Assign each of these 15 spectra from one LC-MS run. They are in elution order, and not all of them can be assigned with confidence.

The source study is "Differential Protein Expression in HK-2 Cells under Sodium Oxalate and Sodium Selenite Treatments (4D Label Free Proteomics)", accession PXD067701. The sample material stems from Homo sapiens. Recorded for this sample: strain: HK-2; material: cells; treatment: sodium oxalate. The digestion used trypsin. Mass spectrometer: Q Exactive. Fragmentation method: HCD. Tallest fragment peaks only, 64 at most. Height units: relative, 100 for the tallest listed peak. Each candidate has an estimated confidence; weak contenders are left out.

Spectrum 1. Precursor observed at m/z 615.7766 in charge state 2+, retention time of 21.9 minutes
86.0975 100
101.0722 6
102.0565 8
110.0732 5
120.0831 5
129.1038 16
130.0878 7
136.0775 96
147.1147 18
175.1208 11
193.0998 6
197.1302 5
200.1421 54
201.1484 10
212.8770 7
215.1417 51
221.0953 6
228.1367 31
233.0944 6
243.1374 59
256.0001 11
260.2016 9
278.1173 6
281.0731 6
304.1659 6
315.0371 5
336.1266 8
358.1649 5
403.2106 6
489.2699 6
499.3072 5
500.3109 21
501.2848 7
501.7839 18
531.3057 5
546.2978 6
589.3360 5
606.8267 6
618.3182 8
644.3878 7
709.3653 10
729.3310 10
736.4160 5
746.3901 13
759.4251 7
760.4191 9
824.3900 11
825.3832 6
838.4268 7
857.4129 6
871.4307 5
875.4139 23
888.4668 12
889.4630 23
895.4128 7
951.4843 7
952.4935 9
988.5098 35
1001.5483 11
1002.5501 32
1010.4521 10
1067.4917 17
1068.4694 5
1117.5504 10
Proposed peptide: YGDADYLEER (95%)
Cleavages seen: 8 of 9 | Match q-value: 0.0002 | Termini: one end was not made by the enzyme | Stretches of unproven order: L7-E8
Labelled peaks: {"86.0975": "imm. L/I", "136.0775": "imm. Y", "1067.4917": "y9", "824.3900": "y6", "175.1208": "y1", "1010.4521": "y8", "709.3653": "y5", "102.0565": "imm. E", "336.1266": "b3", "895.4128": "y7", "546.2978": "y4", "304.1659": "y2", "193.0998": "a2", "221.0953": "b2"}

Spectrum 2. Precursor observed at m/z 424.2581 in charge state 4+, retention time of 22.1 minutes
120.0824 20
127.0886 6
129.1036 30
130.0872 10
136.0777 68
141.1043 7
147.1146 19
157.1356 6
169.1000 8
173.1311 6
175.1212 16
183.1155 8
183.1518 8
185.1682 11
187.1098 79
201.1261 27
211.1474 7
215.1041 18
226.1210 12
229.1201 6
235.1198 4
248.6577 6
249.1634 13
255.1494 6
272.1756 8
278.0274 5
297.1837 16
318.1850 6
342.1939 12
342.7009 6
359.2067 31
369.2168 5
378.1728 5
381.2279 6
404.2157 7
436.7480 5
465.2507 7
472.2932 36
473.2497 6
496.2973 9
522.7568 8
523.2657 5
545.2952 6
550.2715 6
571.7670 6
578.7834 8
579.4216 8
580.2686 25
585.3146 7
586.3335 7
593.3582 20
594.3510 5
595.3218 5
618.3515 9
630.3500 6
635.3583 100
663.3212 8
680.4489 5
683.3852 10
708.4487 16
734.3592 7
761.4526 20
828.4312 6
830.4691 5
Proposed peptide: VIRPLEPQPAPHLAR (85%)
Cleavages seen: 5 of 14 | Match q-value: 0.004 | Termini: one end was not made by the enzyme | Stretches of unproven order: V1-E6, P7-Q8, P9-A10, H12-A14
Labelled peaks: {"593.3582": "y5", "761.4526": "y7", "297.1837": "y5^2+", "708.4487": "b6", "175.1212": "y1", "185.1682": "a2", "381.2279": "y7^2+", "248.6577": "y4^2+", "436.7480": "y8-NH3^2+", "680.4489": "a6"}

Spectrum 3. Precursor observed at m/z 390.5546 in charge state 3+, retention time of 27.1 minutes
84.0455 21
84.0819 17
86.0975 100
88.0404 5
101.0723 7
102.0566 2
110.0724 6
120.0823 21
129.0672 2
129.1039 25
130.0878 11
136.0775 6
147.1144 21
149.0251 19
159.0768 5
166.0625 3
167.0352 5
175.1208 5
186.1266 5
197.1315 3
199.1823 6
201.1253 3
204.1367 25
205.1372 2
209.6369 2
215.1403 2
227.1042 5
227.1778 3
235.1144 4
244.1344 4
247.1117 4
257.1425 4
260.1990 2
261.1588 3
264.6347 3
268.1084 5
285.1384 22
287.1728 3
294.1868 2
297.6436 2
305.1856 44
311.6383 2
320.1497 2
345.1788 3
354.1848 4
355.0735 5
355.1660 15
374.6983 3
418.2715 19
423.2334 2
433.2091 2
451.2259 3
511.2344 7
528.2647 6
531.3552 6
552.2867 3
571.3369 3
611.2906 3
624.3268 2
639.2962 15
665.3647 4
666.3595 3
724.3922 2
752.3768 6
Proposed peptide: FHPEQLITGK (99%)
Cleavages seen: 7 of 9 | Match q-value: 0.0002 | Termini: one end was not made by the enzyme | Stretches of unproven order: F1-H2, P3-E4
Labelled peaks: {"86.0975": "imm. L/I", "305.1856": "y3", "204.1367": "y2", "129.1039": "y1-H2O", "285.1384": "b2", "84.0455": "imm. E-H2O", "120.0823": "imm. F", "147.1144": "y1", "418.2715": "y4", "84.0819": "imm. K-NH3", "355.1660": "internal-PEQ", "639.2962": "b5", "130.0878": "y1-NH3", "101.0723": "imm. Q", "511.2344": "b4", "110.0724": "imm. H", "199.1823": "internal-LI-CO", "531.3552": "y5", "752.3768": "b6", "227.1042": "internal-PE", "186.1266": "y2-H2O", "159.0768": "internal-TG", "247.1117": "b4-H2O^2+", "257.1425": "a2", "197.1315": "internal-IT-H2O", "201.1253": "y4-NH3^2+", "287.1728": "y3-H2O", "227.1778": "internal-LI", "320.1497": "b5^2+", "311.6383": "b5-NH3^2+", "215.1403": "internal-IT", "102.0566": "imm. E", "209.6369": "y4^2+"}

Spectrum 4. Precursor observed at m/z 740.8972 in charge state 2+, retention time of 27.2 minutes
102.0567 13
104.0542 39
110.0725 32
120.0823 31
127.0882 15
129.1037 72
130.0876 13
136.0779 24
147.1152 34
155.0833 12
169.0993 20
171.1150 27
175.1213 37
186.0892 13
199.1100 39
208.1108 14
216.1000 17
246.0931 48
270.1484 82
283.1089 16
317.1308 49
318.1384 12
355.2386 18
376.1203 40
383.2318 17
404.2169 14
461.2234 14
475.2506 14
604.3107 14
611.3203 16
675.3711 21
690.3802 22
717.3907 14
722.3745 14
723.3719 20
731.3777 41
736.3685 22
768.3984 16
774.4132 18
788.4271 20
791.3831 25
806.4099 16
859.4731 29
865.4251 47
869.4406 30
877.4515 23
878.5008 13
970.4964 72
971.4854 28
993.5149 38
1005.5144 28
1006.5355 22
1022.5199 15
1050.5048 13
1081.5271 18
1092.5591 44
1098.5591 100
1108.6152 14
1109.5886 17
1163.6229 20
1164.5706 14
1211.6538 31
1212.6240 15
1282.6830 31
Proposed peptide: TPAIQTTSTLYER (99%)
Cleavages seen: 7 of 12 | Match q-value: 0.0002 | Termini: one end was not made by the enzyme | Stretches of unproven order: T1-P2, S8-E12
Labelled peaks: {"1098.5591": "y9", "270.1484": "b3", "970.4964": "y8", "199.1100": "b2", "175.1213": "y1", "1282.6830": "y11", "869.4406": "y7", "171.1150": "a2", "136.0779": "imm. Y", "1081.5271": "y9-NH3", "355.2386": "a4", "383.2318": "b4", "768.3984": "y6", "102.0567": "imm. E"}

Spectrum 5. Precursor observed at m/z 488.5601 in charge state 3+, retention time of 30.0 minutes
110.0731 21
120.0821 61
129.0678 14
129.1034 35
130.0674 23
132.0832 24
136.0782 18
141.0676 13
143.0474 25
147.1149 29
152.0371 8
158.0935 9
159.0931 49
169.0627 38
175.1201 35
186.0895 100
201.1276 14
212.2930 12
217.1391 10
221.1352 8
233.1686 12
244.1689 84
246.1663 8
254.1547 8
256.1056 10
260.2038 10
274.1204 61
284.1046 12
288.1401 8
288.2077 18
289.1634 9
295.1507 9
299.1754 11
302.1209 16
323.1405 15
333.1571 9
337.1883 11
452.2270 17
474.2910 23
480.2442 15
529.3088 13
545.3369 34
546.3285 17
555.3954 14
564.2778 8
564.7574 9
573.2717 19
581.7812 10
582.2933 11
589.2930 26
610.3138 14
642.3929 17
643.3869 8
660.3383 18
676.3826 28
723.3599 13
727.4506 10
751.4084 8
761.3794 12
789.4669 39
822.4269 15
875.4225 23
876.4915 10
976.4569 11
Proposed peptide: DWWTNTAHYNR (99%)
Cleavages seen: 9 of 10 | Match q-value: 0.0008 | Termini: one end was not made by the enzyme | Stretches of unproven order: D1-W2
Labelled peaks: {"274.1204": "a2", "159.0931": "imm. W", "175.1201": "y1", "589.2930": "y4", "875.4225": "y7", "110.0731": "imm. H", "573.2717": "y9-NH3^2+", "136.0782": "imm. Y", "660.3383": "y5", "452.2270": "y3", "302.1209": "b2", "284.1046": "b2-H2O", "761.3794": "y6", "976.4569": "y8", "581.7812": "y9^2+", "295.1507": "y4^2+", "289.1634": "y2", "158.0935": "y1-NH3"}

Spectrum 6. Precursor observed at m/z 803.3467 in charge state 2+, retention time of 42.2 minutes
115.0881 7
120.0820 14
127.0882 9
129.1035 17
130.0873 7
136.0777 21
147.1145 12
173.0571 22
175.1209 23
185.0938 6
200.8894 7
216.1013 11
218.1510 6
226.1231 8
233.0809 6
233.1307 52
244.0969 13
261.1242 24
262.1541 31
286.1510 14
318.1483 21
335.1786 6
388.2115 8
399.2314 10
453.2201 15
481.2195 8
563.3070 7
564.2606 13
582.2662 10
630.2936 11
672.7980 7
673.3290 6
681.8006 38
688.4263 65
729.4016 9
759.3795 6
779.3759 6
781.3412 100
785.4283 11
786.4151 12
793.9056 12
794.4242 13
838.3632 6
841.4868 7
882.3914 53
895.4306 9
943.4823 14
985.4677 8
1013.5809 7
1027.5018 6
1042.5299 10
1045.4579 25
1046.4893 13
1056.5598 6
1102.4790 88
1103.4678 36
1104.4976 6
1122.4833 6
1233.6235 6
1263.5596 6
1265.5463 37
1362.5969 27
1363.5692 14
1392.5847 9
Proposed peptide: DGAPYGYTPFC[+57.0215]DSR (99%)
Cleavages seen: 9 of 13 | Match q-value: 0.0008 | Termini: one end was not made by the enzyme | Stretches of unproven order: D1-G2, P9-D12
Labelled peaks: {"781.3412": "y6", "1102.4790": "y9", "882.3914": "y7", "681.8006": "y11^2+", "1265.5463": "y10", "262.1541": "y2", "1362.5969": "y11", "1045.4579": "y8", "175.1209": "y1", "173.0571": "b2", "318.1483": "internal-PYG", "136.0777": "imm. Y", "120.0820": "imm. F", "244.0969": "b3", "216.1013": "a3", "582.2662": "internal-PYGYT", "226.1231": "internal-GAP", "672.7980": "y11-H2O^2+"}

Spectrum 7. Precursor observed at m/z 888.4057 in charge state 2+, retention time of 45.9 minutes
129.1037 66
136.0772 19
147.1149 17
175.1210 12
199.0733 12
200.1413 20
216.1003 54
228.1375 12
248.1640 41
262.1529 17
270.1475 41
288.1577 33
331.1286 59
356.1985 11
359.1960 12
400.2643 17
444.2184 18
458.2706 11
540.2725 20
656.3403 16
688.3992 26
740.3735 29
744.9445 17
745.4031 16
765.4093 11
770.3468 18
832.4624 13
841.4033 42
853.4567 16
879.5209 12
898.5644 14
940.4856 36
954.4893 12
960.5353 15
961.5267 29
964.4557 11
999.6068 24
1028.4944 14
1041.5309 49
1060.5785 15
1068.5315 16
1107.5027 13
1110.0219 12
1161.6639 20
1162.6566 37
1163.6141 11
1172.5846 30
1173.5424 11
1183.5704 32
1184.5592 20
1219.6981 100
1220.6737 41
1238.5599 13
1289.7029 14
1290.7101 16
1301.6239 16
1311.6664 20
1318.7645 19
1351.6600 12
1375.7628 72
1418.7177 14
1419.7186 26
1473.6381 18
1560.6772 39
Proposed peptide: SQSGDEMTSLSEYVSR (99%)
Cleavages seen: 10 of 15 | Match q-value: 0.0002 | Termini: one end was not made by the enzyme | Stretches of unproven order: S1-Q2, G4-D5, S11-V14
Labelled peaks: {"216.1003": "b2", "1041.5309": "y9", "270.1475": "internal-SLS-H2O", "1560.6772": "y14", "940.4856": "y8", "288.1577": "internal-SLS", "1172.5846": "y10", "740.3735": "y6", "136.0772": "imm. Y", "1473.6381": "y13", "262.1529": "y2", "853.4567": "y7", "1301.6239": "y11", "175.1210": "y1", "199.0733": "b2-NH3"}

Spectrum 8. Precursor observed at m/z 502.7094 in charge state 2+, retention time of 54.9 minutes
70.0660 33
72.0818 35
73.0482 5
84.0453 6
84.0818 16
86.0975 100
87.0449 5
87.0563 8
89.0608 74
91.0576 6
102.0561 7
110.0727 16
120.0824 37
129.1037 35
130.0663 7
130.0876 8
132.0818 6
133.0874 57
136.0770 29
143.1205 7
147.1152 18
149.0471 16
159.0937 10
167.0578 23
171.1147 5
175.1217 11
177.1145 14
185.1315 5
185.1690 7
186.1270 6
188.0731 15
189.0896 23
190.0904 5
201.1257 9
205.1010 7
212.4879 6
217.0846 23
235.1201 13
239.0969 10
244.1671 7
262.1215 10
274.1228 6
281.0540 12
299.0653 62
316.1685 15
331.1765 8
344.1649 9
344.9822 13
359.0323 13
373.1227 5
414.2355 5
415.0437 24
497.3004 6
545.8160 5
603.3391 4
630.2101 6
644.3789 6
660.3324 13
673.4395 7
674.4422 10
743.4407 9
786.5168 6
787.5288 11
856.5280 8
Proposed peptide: C[+57.0215]PDPC[+57.0215]IGW (35%)
Labelled peaks: {"86.0975": "imm. L/I", "70.0660": "imm. P", "262.1215": "y2", "159.0937": "imm. W", "205.1010": "y1", "630.2101": "b5", "373.1227": "b3"}

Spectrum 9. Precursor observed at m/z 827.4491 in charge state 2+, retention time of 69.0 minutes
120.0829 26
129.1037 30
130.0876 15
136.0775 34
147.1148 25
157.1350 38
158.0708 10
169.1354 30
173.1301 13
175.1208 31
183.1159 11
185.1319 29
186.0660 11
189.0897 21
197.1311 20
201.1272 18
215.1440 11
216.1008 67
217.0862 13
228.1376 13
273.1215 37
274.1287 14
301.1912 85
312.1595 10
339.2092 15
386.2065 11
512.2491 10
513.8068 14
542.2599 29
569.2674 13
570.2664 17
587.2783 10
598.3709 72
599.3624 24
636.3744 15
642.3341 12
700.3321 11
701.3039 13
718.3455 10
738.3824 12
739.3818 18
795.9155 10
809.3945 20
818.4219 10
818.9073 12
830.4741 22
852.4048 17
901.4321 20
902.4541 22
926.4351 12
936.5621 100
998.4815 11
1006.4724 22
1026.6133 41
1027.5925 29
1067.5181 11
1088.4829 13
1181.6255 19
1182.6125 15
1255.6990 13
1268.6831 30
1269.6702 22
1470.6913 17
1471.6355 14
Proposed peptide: NTGLSGGMPGALPSLPGK (90%)
Cleavages seen: 8 of 17 | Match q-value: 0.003 | Termini: one end was not made by the enzyme | Stretches of unproven order: N1-T2, S5-G7, P9-L12, P13-L15, P16-G17
Labelled peaks: {"936.5621": "y10", "301.1912": "y3", "598.3709": "y6", "216.1008": "b2", "273.1215": "b3", "129.1037": "y1-H2O", "1268.6831": "y14", "147.1148": "y1", "570.2664": "b7-NH3", "130.0876": "y1-NH3", "339.2092": "internal-PGAL", "701.3039": "b8-NH3", "569.2674": "b7-H2O", "386.2065": "b4", "587.2783": "b7", "512.2491": "b6-H2O"}

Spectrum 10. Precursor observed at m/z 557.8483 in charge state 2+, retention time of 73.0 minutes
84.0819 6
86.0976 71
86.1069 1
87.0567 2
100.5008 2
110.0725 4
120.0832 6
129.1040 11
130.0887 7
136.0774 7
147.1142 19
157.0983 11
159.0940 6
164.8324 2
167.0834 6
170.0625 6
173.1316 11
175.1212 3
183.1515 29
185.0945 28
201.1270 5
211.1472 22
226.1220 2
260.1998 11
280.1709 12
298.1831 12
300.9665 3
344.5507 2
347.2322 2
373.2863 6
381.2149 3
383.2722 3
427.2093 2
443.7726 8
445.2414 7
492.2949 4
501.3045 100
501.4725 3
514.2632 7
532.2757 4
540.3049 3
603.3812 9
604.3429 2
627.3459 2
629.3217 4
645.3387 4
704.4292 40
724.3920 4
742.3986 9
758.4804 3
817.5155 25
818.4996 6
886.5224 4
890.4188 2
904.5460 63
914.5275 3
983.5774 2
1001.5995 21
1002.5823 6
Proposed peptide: LPSITTEILK (99%)
Cleavages seen: 8 of 9 | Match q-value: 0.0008 | Termini: one end was not made by the enzyme | Stretches of unproven order: T6-E7
Labelled peaks: {"501.3045": "y9^2+", "86.0976": "imm. L/I", "904.5460": "y8", "704.4292": "y6", "183.1515": "a2", "185.0945": "internal-PS", "817.5155": "y7", "211.1472": "b2", "1001.5995": "y9", "147.1142": "y1", "298.1831": "b3", "280.1709": "b3-H2O", "260.1998": "y2", "129.1040": "y1-H2O", "157.0983": "internal-PS-CO", "173.1316": "internal-SI-CO", "603.3812": "y5", "443.7726": "y8-H2O^2+", "130.0887": "y1-NH3", "84.0819": "imm. K-NH3", "167.0834": "internal-PS-H2O", "373.2863": "y3", "201.1270": "internal-SI", "629.3217": "internal-PSITTE", "492.2949": "y9-H2O^2+", "724.3920": "b7-H2O"}

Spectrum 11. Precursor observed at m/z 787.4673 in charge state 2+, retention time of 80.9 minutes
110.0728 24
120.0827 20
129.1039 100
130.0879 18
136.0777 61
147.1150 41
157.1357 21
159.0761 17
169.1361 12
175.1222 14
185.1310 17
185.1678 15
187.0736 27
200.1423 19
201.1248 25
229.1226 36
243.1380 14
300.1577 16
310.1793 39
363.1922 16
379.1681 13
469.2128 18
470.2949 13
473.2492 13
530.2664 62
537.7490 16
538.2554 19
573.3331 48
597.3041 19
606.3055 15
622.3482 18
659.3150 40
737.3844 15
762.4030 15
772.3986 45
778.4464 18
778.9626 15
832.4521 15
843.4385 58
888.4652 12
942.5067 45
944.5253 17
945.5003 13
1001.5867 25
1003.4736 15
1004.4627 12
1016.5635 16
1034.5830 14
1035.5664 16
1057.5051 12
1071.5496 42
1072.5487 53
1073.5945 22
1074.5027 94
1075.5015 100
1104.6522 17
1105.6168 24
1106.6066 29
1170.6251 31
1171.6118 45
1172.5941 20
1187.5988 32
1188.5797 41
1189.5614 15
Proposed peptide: unassigned

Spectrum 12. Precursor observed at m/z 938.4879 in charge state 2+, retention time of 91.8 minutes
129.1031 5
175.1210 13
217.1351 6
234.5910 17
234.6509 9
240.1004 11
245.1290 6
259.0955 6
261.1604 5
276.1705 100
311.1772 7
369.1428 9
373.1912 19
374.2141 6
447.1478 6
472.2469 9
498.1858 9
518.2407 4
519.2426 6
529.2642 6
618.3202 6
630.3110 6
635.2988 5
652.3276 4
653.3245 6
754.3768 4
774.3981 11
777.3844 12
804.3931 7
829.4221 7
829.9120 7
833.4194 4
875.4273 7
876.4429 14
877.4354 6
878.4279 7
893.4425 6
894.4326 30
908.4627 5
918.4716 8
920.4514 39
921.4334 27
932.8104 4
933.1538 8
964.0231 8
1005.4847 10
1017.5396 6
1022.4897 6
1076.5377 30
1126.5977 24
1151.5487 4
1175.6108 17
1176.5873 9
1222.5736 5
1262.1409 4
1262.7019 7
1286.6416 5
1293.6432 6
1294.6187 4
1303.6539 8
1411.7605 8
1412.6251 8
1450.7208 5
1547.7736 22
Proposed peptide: LSQPFQVAEVFTGHMGK (99%)
Cleavages seen: 11 of 16 | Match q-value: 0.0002 | Termini: one end was not made by the enzyme | Stretches of unproven order: L1-Q3, H14-K17
Labelled peaks: {"1076.5377": "y10", "1547.7736": "y14", "373.1912": "internal-QPF", "1175.6108": "y11", "876.4429": "y8", "777.3844": "y7", "774.3981": "y14^2+", "1005.4847": "y9", "472.2469": "y4", "1303.6539": "y12", "829.4221": "y15-H2O^2+", "829.9120": "y15-NH3^2+", "311.1772": "b3-H2O", "630.3110": "y6", "529.2642": "y5", "129.1031": "y1-H2O", "1450.7208": "y13", "1286.6416": "y12-NH3", "652.3276": "y12^2+"}

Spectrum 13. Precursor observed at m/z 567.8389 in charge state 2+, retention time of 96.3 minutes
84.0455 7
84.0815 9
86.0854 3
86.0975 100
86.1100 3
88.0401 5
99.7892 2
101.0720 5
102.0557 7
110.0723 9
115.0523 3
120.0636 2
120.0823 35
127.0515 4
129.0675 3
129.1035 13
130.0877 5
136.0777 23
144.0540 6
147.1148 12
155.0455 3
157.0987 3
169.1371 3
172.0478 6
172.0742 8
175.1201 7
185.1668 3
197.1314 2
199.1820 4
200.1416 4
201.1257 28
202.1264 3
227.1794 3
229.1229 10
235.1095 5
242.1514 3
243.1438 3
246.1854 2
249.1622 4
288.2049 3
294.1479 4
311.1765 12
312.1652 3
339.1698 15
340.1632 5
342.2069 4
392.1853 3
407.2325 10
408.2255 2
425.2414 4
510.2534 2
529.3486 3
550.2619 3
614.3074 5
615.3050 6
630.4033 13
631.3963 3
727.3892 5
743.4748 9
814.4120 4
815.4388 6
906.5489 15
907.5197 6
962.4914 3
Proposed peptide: DIYLTQILR (90%)
Cleavages seen: 6 of 8 | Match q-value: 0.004 | Termini: one end was not made by the enzyme | Stretches of unproven order: D1-I2, Q6-I7
Labelled peaks: {"86.0975": "imm. L/I", "201.1257": "a2", "136.0777": "imm. Y", "906.5489": "y7", "630.4033": "y5", "229.1229": "b2", "743.4748": "y6", "175.1201": "y1", "84.0455": "imm. Q-NH3", "101.0720": "imm. Q", "88.0401": "a1", "392.1853": "b3", "288.2049": "y2", "242.1514": "internal-QI", "529.3486": "y4", "202.1264": "a2 M+1"}

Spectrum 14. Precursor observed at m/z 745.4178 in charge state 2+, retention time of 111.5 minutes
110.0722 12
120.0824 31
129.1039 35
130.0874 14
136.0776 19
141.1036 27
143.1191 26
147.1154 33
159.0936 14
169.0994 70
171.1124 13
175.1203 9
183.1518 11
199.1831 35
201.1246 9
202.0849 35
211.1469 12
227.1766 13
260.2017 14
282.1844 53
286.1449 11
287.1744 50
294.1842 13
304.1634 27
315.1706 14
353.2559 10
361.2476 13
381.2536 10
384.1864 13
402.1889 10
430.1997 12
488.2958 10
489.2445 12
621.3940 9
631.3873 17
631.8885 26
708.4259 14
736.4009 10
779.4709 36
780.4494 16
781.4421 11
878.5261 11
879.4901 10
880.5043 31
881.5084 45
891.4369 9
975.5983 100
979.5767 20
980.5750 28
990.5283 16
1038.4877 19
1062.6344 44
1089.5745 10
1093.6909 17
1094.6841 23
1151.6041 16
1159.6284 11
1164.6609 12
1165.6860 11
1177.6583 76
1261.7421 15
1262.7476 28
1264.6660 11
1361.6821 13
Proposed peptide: KPLLFMDLLDER (65%)
Labelled peaks: {"120.0824": "imm. F", "304.1634": "y2", "1038.4877": "y8", "1264.6660": "y10", "736.4009": "prec-H2O^2+", "175.1203": "y1", "891.4369": "y7"}

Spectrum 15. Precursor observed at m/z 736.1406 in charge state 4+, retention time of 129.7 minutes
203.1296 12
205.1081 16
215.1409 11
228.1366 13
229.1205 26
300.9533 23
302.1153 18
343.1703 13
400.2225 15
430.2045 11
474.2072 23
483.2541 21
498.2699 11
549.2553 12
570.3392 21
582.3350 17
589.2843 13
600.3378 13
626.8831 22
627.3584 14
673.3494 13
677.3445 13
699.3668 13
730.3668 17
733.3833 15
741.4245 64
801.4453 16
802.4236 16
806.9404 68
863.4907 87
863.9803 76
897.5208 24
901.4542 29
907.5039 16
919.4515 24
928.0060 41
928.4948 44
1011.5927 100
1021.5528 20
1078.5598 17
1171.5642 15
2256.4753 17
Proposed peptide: VEK[+43.0058]TVWDWELMNDIKPIWQRPSK (85%)
Cleavages seen: 13 of 22 | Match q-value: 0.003 | Stretches of unproven order: V1-E2, T4-V5, N12-D13, P16-I17, W18-K23
Labelled peaks: {"1011.5927": "y8", "863.4907": "y14^2+", "806.9404": "y13^2+", "741.4245": "y12^2+", "928.0060": "y15^2+", "901.4542": "b7", "229.1205": "b2", "474.2072": "internal-LMND", "626.8831": "y10^2+", "570.3392": "y9^2+", "483.2541": "b4-H2O", "302.1153": "internal-WD", "1078.5598": "y17^2+", "582.3350": "b5-H2O", "801.4453": "y6", "400.2225": "b3", "600.3378": "b5"}